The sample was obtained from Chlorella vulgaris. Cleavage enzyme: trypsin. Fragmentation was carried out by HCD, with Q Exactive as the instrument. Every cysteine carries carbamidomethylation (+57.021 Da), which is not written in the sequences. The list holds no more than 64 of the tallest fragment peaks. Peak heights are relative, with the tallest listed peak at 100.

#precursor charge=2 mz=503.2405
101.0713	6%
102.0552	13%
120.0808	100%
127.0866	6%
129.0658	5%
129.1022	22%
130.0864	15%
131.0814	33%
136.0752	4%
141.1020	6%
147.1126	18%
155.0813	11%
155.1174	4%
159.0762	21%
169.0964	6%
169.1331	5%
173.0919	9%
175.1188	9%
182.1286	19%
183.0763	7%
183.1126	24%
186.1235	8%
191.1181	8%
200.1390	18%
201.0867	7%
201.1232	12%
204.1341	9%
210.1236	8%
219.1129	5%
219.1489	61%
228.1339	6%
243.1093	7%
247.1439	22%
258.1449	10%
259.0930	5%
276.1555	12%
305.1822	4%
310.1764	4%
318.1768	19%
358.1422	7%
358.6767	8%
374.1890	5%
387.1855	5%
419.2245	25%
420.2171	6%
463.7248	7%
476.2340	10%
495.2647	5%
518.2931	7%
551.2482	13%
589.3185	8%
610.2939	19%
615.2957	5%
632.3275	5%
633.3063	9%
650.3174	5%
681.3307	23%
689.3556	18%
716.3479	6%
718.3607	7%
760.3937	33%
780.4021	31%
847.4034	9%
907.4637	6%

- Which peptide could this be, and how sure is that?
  {"SAEELAEEK": "very strong, 99%"}

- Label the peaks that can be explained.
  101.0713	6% n/a
102.0552	13% immonium E
120.0808	100% n/a
127.0866	6% n/a
129.0658	5% n/a
129.1022	22% y(1)-18
130.0864	15% y(1)-17
131.0814	33% a(2)
136.0752	4% n/a
141.1020	6% n/a
147.1126	18% y(1)
155.0813	11% n/a
155.1174	4% n/a
159.0762	21% b(2)
169.0964	6% n/a
169.1331	5% n/a
173.0919	9% n/a
175.1188	9% n/a
182.1286	19% n/a
183.0763	7% n/a
183.1126	24% n/a
186.1235	8% n/a
191.1181	8% n/a
200.1390	18% n/a
201.0867	7% n/a
201.1232	12% n/a
204.1341	9% n/a
210.1236	8% n/a
219.1129	5% n/a
219.1489	61% n/a
228.1339	6% n/a
243.1093	7% n/a
247.1439	22% n/a
258.1449	10% y(2)-18
259.0930	5% n/a
276.1555	12% y(2)
305.1822	4% n/a
310.1764	4% n/a
318.1768	19% n/a
358.1422	7% n/a
358.6767	8% n/a
374.1890	5% n/a
387.1855	5% y(3)-18
419.2245	25% n/a
420.2171	6% n/a
463.7248	7% n/a
476.2340	10% y(4)
495.2647	5% n/a
518.2931	7% n/a
551.2482	13% n/a
589.3185	8% y(5)
610.2939	19% n/a
615.2957	5% n/a
632.3275	5% n/a
633.3063	9% n/a
650.3174	5% n/a
681.3307	23% n/a
689.3556	18% n/a
716.3479	6% n/a
718.3607	7% y(6)
760.3937	33% n/a
780.4021	31% n/a
847.4034	9% y(7)
907.4637	6% n/a

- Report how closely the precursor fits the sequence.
  Calculated m/z 503.2404 implies an error of +0.2 ppm.

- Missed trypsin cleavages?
  The peptide contains none.

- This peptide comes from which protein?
  Hyaluronan/mRNA-binding protein domain-containing protein (D9Q98_008216, A0A9D4TGA8), residues 179 to 187.